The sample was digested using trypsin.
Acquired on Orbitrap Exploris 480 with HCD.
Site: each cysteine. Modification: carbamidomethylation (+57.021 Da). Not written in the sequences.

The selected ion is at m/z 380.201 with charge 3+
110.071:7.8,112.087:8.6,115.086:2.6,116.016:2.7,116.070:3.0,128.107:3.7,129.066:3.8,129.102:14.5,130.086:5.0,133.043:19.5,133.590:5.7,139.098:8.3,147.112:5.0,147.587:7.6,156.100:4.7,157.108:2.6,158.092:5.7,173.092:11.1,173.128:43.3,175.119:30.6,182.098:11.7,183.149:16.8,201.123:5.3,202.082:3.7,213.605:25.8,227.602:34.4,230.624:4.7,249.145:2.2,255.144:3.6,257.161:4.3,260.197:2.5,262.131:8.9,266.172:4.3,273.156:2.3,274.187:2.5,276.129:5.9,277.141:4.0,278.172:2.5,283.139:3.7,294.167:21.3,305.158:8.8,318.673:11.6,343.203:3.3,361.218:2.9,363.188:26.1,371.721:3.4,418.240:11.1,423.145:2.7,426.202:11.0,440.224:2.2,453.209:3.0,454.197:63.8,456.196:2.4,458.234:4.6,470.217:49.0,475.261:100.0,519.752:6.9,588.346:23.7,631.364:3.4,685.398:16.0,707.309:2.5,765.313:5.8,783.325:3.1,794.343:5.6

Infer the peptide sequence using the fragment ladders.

The neutral mass is 1137.581 Da for the 3+ precursor at m/z 380.201.

y ladder (C-terminus first), start = water + proton (19.018):
y1 175.119: +156.101 = R
y2 274.187: +99.068 = V
y3 361.218: +87.031 = S
y4 418.240: +57.022 = G
y5 475.261: +57.021 = G
y6 588.346: +113.085 = L/I
y7 685.398: +97.052 = P
Last y -> MH+ (whole peptide): 453.19 = a stretch that the mass alone does not identify

b series, N-terminal end first, starting from the mass of a proton (1.007):
b2 294.167: +293.160 = possibly H + R (order not shown)
b3 454.197: +160.030 = C(+57.02)

Putting the steps together: (293.160 Da)CPLGGSVR. This is not a full sequence. L stands for leucine or isoleucine, which have the same mass.

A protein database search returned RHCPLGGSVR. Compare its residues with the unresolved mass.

Gap 293.160 -> RH (293.160)
Total: 1137.583 Da calculated, 1137.581 Da from the precursor.

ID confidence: 99%
What each peak is: 175.119 [y1], 274.187 [y2], 361.218 [y3], 418.240 [y4], 475.261 [y5], 588.346 [y6], 685.398 [y7], 343.203 [y7++], 294.167 [b2], 147.587 [b2++], 454.197 [b3], 227.602 [b3++], 276.129 [b4++], 157.108 [y1-H2O], 158.092 [y1-NH3], 257.161 [y2-NH3], 458.234 [y5-NH3], 277.141 [b2-NH3], 266.172 [a2], 426.202 [a3], 202.082 [internal GGS], 110.071 [imm H], 112.087 [imm R-NH3], 133.043 [imm C(cam)]